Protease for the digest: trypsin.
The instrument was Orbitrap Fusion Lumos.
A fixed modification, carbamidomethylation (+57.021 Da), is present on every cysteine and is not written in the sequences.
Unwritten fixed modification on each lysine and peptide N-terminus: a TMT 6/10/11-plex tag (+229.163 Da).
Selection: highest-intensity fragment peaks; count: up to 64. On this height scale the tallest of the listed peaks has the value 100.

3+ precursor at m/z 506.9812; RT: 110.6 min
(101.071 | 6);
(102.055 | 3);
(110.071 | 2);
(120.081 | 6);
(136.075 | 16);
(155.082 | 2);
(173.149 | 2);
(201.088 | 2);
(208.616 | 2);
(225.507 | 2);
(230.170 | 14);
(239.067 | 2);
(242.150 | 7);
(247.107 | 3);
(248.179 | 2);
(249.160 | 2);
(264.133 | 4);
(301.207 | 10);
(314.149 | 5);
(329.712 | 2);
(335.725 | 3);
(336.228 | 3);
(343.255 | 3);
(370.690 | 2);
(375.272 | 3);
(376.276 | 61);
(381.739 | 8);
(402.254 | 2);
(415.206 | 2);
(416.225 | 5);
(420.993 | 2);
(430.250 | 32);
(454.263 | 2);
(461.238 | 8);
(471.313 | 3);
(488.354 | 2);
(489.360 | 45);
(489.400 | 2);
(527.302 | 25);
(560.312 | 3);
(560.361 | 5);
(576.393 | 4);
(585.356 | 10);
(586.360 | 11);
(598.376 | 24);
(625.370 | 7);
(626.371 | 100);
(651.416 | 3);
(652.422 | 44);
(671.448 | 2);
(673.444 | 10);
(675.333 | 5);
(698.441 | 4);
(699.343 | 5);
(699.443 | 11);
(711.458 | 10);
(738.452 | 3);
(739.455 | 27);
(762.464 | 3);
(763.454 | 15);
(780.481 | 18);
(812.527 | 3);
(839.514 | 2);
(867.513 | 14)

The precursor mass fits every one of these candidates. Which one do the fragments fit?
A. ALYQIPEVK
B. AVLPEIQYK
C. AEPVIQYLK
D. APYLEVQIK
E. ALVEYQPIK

C fits best.

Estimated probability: 0.99
Peaks accounted for:
ion	m/z
y1+	376.276
y2+	489.360
y3+	652.422
y4+	780.481
b1+	301.207
b2+	430.250
b3+	527.302
b4+	626.371
b5+	739.455
b6+	867.513
y4-NH3+	763.454
a2+	402.254
a4+	598.376
a5+	711.458
a6+	839.514
int. IQ	242.150
immonium Q	101.071
immonium E	102.055
immonium Y	136.075
tag ion	230.170